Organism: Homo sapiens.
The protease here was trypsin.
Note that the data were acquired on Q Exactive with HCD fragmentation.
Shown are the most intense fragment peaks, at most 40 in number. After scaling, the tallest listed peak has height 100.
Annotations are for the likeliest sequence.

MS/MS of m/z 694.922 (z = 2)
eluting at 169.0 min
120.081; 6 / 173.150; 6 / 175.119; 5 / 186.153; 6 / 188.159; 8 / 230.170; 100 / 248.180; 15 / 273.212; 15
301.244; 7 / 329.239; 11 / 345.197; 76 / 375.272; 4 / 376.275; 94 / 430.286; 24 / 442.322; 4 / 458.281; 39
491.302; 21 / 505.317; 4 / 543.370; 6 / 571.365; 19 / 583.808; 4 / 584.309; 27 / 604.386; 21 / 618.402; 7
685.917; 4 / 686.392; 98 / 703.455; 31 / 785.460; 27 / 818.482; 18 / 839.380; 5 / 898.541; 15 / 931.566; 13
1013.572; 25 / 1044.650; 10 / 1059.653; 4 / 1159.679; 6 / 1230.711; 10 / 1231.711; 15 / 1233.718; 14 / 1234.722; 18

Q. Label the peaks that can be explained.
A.
376.275  y1
491.302  y2
604.386  y3
703.455  y4
818.482  y5
931.566  y6
1044.650  y7
345.197  b1
458.281  b2
571.365  b3
686.392  b4
785.460  b5
898.541  b6
1013.572  b7
430.286  a2
543.370  a3
685.917  parent-H2O(2+)
230.170  intact tag

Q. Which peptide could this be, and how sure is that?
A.
#1 [+229.1629]-DILDVLDK[+229.1629]	0.99

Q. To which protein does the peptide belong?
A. 14-3-3 protein epsilon (YWHAE, P62258), residues 99 to 106.

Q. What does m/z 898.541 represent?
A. m/z 898.541 = b6; the first 6 residues (DILDVL), charge 1+.